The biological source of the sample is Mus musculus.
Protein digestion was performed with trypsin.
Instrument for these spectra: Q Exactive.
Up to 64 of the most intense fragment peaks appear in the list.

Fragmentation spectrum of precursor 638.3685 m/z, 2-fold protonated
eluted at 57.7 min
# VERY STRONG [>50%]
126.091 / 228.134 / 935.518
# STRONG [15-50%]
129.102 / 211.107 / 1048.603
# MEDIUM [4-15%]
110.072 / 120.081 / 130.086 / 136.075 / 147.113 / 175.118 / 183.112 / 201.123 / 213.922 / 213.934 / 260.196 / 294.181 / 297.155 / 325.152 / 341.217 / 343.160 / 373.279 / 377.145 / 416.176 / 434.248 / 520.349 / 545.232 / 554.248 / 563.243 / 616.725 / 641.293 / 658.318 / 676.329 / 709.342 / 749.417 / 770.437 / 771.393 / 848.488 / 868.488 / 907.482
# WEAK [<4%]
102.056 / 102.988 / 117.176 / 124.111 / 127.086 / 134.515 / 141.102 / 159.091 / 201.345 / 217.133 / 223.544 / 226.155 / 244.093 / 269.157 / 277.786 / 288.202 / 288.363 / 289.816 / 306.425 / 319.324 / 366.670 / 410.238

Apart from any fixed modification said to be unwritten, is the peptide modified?
Yep: acetylation on K2.

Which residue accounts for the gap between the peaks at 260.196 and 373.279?
The observed gap, 113.083, agrees with the residue mass of leucine or isoleucine (L/I), 113.084.

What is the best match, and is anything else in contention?
GK(ac)ISVNDFIIK
ID confidence: 99%
Alternative assignments: none

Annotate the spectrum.
imm. K(ac)-NH3 = 126.091 | b(2) = 228.134 | y(8) = 935.518 | y(9) = 1048.603 | y(1)-H2O = 129.102 | b(2)-NH3 = 211.107 | imm. F = 120.081 | y(1) = 147.113 | y(7) = 848.488 | y(3) = 373.279 | y(6) = 749.417 | b(3) = 341.217 | y(4) = 520.349 | int IS-H2O = 183.112 | int NDF = 377.145 | y(1)-NH3 = 130.086 | y(2) = 260.196 | int SVND = 416.176 | int IS = 201.123 | b(4)-H2O = 410.238

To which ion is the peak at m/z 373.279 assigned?
m/z 373.279 is labelled y(3), which refers to the last 3 residues (IIK), charge 1+.